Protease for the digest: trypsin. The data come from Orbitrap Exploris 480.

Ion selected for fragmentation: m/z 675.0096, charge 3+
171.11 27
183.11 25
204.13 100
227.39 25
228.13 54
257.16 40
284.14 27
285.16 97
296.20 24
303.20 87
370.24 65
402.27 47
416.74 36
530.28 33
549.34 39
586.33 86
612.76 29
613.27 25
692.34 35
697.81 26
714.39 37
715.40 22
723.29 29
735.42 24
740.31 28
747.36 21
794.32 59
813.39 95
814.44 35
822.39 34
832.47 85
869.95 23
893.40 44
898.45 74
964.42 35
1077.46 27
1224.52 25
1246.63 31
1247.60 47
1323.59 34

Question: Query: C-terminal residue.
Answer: Lysine (K)

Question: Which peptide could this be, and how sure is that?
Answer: GGLGIGGQHGGDNAPWFVVGK (firm)

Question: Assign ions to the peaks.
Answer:
- 204.13: y(2)
- 303.20: y(3)
- 402.27: y(4)
- 549.34: y(5)
- 735.42: y(6)
- 832.47: y(7)
- 416.74: y(7) 2+
- 692.34: y(13) 2+
- 813.39: y(16) 2+
- 898.45: y(18) 2+
- 228.13: b(3)
- 285.16: b(4)
- 257.16: a(4)
- 171.11: int GL
- 284.14: int PW
- 530.28: int PWFV